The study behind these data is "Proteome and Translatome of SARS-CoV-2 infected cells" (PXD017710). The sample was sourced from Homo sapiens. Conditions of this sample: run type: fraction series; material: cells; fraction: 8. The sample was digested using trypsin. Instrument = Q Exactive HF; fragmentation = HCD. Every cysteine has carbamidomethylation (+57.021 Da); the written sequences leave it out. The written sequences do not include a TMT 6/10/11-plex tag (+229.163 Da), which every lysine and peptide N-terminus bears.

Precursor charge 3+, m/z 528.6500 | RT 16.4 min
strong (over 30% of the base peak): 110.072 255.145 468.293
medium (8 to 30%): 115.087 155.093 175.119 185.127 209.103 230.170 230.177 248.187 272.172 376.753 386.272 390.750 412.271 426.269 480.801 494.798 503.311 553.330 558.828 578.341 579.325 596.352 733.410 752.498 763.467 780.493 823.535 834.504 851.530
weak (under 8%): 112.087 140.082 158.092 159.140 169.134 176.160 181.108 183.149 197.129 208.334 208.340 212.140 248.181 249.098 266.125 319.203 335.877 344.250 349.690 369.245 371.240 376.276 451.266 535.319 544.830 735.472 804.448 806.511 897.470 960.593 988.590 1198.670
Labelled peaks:
  175.119 y1
  272.172 y2
  371.240 y3
  468.293 y4
  596.352 y5
  733.410 y6
  804.448 y7
  1198.670 y11
  386.272 b1
  780.493 b5
  390.750 b5++
  851.530 b6
  426.269 b6++
  988.590 b7
  494.798 b7++
  558.828 b8++
  158.092 y1-NH3
  255.145 y2-NH3
  451.266 y4-NH3
  579.325 y5-NH3
  553.330 b3-NH3
  763.467 b5-NH3
  834.504 b6-NH3
  752.498 a5
  823.535 a6
  960.593 a7
  169.134 int PV-CO
  181.108 int AH-CO
  185.127 int LA
  197.129 int PV
  209.103 int AH
  266.125 int HQ
  110.072 imm H
  112.087 imm R-NH3
  230.170 whole tag
First choice: RPSPLAHQPVPR - 99%
Formula: C68[13C]4H119N22[15N]O17
Monoisotopic mass: 1582.9259 Da
Explained intensity: 73%
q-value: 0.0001
Protein: Kinesin-like protein KIF13B (KIF13B, Q9NQT8)
Precursor neutral mass: 1582.928 Da
Residues the ladder does not order: P2-L5